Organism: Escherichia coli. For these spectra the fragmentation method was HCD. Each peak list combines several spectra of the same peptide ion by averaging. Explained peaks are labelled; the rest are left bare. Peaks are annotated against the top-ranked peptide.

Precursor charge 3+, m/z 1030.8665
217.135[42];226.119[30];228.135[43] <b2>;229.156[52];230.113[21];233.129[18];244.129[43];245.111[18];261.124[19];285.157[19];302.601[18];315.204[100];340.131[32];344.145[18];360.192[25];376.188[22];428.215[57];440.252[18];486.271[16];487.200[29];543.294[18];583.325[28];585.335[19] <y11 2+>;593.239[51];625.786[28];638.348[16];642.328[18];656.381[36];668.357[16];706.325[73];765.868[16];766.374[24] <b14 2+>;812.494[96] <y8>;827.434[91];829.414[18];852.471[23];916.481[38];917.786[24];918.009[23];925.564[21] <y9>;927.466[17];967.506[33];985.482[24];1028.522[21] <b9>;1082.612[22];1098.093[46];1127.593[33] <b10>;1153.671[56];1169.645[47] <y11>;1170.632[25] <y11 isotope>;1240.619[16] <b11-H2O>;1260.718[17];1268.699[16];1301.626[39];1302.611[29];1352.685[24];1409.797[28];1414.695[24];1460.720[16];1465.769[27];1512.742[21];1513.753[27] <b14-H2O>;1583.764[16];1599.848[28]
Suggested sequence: LNVTLTRDDVMGESLYNPM(+15.99)LPGIVADLK
Conf.: weak
Competing matches: LNVTLTRDDVM(+15.99)GESLYNPMLPGIVADLK, very weak
Protein: Arginine--tRNA ligase (argS, P11875)
Taxon: Escherichia coli